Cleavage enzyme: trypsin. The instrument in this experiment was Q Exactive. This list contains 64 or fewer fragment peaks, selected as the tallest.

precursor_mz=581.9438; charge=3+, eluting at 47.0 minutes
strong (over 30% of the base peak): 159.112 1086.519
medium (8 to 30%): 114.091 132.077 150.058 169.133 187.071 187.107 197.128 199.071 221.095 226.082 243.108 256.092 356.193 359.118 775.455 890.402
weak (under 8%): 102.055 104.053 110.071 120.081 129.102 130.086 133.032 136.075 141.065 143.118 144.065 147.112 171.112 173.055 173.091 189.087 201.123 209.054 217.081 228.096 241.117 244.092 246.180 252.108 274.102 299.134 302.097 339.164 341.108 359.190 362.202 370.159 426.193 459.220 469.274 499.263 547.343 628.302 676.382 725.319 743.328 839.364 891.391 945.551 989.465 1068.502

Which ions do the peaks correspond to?
a2: 159.112
y9: 1086.519
y7: 890.402
b2: 187.107
int(GEG-H2O): 226.082
int(DGEG): 359.118
y4: 499.263
imm. F: 120.081
int(GEG): 244.092
imm. H: 110.071
y6-H2O: 725.319
y1-H2O: 129.102
y5: 628.302
y1: 147.112
int(DGE): 302.097
y3-NH3^2: 173.091
imm. E: 102.055
y6: 743.328
int(PVFD): 459.220
y9-H2O: 1068.502
y1-NH3: 130.086
y3: 362.202
y8: 989.465

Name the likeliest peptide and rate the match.
SVDGEGLPVFDEHNTK (confidence 0.99)

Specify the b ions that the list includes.
b2.

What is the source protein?
Lipoprotein (HMPREF9195_01319, A0AA87NMA6, Treponema medium), residues 47 to 62.